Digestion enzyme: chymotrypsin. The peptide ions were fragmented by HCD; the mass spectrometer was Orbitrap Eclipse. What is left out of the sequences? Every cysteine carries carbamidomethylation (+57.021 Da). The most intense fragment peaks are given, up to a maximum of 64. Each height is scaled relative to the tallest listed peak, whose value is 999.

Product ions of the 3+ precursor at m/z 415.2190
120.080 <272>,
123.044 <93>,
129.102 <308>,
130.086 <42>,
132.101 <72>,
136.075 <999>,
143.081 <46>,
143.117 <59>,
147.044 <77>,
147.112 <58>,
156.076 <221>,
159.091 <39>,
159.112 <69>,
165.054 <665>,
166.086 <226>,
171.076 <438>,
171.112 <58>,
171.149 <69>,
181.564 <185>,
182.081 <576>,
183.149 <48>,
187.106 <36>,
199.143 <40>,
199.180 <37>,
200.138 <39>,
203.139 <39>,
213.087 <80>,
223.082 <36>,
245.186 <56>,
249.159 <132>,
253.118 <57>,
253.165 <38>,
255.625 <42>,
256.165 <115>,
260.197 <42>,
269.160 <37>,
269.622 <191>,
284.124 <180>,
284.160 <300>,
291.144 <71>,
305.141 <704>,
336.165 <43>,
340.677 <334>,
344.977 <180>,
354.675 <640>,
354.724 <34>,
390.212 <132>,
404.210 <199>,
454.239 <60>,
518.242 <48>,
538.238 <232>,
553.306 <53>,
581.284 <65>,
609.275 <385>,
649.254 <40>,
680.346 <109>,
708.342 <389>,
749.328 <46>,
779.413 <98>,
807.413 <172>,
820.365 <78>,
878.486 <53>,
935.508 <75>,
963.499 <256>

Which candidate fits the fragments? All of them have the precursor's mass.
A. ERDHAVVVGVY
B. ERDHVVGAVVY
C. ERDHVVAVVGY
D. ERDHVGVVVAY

The answer is A. b and y ions that find a matching peak: 10 for A, 4 for B, 5 for C and 4 for D.

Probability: 99%
Fragment annotation: Imm-Y 136.075, internal AV-CO 143.117, internal AV 171.112, internal VV-CO 171.149, y1 182.081, internal VV 199.143, internal VVG 256.165, b4^2 269.622, b5^2 305.141, b6^2 354.675, b7^2 404.210, b4 538.238, b5 609.275, a6 680.346, b6 708.342, a7 779.413, b7 807.413, a9 935.508, b9 963.499